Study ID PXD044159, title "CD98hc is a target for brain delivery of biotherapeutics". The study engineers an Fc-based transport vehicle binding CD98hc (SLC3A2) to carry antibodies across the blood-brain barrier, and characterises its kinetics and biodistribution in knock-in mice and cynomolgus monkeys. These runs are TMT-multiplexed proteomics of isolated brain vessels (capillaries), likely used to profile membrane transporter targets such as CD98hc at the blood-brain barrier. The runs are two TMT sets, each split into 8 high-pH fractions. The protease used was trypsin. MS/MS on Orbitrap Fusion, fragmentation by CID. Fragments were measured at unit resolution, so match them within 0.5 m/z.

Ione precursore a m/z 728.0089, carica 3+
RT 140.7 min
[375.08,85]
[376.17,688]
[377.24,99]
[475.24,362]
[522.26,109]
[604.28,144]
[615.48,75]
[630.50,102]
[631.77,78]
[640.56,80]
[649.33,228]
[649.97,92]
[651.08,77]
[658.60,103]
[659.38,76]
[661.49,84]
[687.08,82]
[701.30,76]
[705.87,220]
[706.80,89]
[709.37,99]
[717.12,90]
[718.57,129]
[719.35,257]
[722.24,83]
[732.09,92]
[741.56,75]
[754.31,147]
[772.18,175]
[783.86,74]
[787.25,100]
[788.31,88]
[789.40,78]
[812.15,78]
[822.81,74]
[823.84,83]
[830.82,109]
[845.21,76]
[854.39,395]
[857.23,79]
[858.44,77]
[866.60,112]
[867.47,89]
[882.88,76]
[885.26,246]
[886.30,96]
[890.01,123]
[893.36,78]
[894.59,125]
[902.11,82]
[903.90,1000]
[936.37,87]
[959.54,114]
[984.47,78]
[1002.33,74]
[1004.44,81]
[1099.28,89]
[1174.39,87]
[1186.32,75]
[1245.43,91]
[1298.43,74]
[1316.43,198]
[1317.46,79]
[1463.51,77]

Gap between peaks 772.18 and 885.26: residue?
They sit 113.08 apart, and that matches leucine or isoleucine (L/I) (residue mass 113.08).

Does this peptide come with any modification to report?
Yes, specifically carbamidomethylation on C9 and a TMT 6/10/11-plex tag on K17.

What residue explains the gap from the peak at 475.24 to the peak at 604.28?
A residue mass of 129.04, that of glutamate (E), matches the observed gap of 129.04.

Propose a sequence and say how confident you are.
TYDAASYIC(cam)EAAFDEVK(tmt) [secure]

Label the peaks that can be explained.
903.90 b16²⁺, 376.17 y1, 854.39 b15²⁺, 475.24 y2, 719.35 y4, 885.26 b8, 649.33 y9²⁺, 705.87 y10²⁺, 1316.43 b12, 772.18 b7, 604.28 y3, 959.54 y15²⁺, 866.60 y13²⁺, 522.26 b5, 830.82 y12²⁺, 658.60 b12²⁺, 787.25 y11²⁺, 377.24 y1 13C, 886.30 b8 13C, 732.09 b13²⁺, 1245.43 b11, 1174.39 b10, 722.24 p-H2O³⁺, 902.11 y14²⁺, 1317.46 b12 13C, 1463.51 b13, 701.30 y4-H2O, 845.21 b15-H2O²⁺, 1298.43 b12-H2O

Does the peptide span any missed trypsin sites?
There are none.

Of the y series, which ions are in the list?
y1, y2, y3, y4, y9, y10, y11, y12, y13, y14 and y15.

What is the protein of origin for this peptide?
Lamina-associated polypeptide 2, isoform alpha (TMPO, P42166), residues 621 to 637.

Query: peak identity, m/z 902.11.
At m/z 902.11 the ion is y14²⁺, which denotes the last 14 residues (AASYICEAAFDEVK), charge 2+.